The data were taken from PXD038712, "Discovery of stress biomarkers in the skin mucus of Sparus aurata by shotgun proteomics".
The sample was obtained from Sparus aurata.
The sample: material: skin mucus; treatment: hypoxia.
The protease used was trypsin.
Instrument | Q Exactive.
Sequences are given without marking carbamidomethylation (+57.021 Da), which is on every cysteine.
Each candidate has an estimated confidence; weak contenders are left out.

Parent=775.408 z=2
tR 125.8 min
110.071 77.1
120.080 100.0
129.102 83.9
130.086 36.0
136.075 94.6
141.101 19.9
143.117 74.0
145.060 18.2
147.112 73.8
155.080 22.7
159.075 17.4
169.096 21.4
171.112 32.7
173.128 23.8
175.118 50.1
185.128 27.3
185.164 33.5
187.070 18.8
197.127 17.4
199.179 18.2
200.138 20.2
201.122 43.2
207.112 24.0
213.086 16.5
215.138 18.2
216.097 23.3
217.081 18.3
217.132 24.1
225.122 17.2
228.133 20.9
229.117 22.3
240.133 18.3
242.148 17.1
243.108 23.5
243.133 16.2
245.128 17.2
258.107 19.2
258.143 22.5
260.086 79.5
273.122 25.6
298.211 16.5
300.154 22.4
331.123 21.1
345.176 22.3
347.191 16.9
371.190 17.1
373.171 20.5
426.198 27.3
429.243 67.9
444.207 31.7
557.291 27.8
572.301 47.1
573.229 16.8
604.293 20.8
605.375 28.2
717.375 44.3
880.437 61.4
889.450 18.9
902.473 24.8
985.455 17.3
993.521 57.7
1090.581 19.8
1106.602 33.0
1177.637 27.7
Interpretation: SGDIALLYLQEAEK (confidence 99%)
Protein match: Tetratricopeptide repeat protein 7B (TTC7B, A0A671XT75) | Protein positions: 222-235 | Protein's organism: Sparus aurata | Measured neutral mass: 1548.801 Da
Explained peaks: y1-H2O 129.102; y1-NH3 130.086; imm Y 136.075; b2 145.060; y1 147.112; y2-H2O 258.143; b3 260.086; internal-IAL 298.211; internal-DIA 300.154; a4 345.176; y3 347.191; internal-LQE 371.190; b4 373.171; b5-H2O 426.198; b5 444.207; b6 557.291; y5 604.293; y6 717.375; y7 880.437; y8 993.521; y9 1106.602; y10 1177.637